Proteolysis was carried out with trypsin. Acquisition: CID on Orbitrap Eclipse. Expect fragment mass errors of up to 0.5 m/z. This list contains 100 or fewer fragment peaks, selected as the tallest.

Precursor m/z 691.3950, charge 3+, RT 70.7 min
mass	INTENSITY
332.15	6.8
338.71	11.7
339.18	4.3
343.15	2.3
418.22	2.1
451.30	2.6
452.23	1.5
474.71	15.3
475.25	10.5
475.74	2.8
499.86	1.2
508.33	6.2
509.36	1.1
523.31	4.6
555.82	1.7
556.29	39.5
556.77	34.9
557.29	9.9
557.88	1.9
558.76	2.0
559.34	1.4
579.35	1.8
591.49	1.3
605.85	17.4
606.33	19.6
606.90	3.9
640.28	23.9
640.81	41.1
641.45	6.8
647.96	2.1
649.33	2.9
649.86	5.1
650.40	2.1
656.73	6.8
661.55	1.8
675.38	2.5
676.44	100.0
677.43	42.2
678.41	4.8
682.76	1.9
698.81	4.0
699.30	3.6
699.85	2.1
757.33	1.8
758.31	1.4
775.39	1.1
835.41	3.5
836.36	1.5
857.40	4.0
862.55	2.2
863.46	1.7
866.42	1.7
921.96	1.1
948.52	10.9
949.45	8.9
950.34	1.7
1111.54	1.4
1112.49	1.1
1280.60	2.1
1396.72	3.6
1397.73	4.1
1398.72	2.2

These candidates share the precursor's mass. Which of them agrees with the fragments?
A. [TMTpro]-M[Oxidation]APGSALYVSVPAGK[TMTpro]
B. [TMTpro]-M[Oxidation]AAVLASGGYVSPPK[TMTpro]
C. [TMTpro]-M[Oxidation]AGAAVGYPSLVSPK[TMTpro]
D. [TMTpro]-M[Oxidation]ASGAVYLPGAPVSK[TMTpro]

A, [TMTpro]-M[Oxidation]APGSALYVSVPAGK[TMTpro]. Series b and y, matched ions: 14 for A, 4 for B, 4 for C and 5 for D.

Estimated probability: 0.99
What each peak is: {"338.71": "y4++", "451.30": "y1", "474.71": "b7++", "508.33": "y2", "509.36": "y2 iso1", "523.31": "b2", "556.29": "b8++", "579.35": "y3", "605.85": "b9++", "640.81": "b10-H2O++", "676.44": "y4", "835.41": "b6", "836.36": "b6 iso1", "862.55": "y6", "948.52": "b7", "1111.54": "b8", "1112.49": "b8 iso1", "1396.72": "b11"}